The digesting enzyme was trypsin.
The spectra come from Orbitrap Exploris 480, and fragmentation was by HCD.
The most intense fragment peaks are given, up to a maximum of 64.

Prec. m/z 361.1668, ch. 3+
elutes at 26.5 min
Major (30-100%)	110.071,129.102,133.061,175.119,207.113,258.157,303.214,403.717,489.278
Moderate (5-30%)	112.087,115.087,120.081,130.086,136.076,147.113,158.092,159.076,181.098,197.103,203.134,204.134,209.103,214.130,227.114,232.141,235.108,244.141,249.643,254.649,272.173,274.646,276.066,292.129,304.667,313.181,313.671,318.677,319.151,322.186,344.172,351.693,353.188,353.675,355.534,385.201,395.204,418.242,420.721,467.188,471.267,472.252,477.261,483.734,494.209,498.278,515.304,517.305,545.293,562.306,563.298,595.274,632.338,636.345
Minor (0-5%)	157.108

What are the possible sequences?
{"DC(cam)YQPRSR": "99%"}

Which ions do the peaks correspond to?
imm R-NH3 at 112.087, imm Y at 136.076, y1-H2O at 157.108, y1-NH3 at 158.092, y1 at 175.119, y2-H2O at 244.141, y4-NH3++ at 249.643, y4++ at 258.157, b2 at 276.066, y5-H2O++ at 313.181, y5-NH3++ at 313.671, y5++ at 322.186, y6-NH3++ at 395.204, y6++ at 403.717, y7++ at 483.734, y4-NH3 at 498.278, y4 at 515.304

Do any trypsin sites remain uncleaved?
Yes, 1: after R6.